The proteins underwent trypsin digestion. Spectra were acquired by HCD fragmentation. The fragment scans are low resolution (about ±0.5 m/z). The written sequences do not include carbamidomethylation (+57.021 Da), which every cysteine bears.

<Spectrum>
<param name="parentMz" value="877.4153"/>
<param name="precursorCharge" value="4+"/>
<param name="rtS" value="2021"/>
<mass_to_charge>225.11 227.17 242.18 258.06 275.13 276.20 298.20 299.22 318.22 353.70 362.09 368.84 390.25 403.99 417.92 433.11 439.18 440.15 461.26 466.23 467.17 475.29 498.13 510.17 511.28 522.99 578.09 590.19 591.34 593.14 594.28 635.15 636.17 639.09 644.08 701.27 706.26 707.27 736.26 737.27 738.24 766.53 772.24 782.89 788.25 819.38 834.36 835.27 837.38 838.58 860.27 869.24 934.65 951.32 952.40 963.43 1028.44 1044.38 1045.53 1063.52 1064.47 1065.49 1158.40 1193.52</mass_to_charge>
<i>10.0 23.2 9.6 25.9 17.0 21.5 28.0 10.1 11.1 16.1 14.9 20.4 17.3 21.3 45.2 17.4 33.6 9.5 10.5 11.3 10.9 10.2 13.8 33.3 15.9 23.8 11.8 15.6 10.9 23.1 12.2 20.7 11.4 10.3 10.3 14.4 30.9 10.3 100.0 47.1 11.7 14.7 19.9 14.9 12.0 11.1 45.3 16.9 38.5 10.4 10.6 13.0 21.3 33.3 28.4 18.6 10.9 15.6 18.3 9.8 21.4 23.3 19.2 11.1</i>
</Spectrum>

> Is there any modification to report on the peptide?
The answer is no.

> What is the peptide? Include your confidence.
KLGGAAHAQPIKLDYCSNCNDELNTPEAYEK
Match confidence: confident

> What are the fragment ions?
225.11 [b2-NH3], 242.18 [b2], 258.06 [y2-H2O], 276.20 [y2], 318.22 [b7^2+], 353.70 [b8^2+], 368.84 [y6^2+], 417.92 [b9^2+], 439.18 [y3], 440.15 [y3 isotope], 466.23 [b10^2+], 498.13 [b6], 510.17 [y4], 522.99 [b11^2+], 639.09 [y5], 706.26 [b8], 707.27 [b8 isotope], 736.26 [y6], 737.27 [y6 isotope], 834.36 [b9], 835.27 [b9 isotope], 837.38 [y7], 934.65 [y23^3+], 951.32 [y8], 963.43 [b18^2+ or y16-H2O^2+], 1064.47 [y9], 1193.52 [y10]

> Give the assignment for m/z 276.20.
m/z: 276.20 | Ion: y2 | Description: the last 2 residues (EK), charge 1+

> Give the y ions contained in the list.
y2, y3, y4, y5, y6, y7, y8, y9, y10 and y23.

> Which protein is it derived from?
Glucose-6-phosphate 1-dehydrogenase (zwf, P54547), residues 392 to 422.

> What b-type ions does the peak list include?
b2, b6, b7, b8, b9, b10 and b11.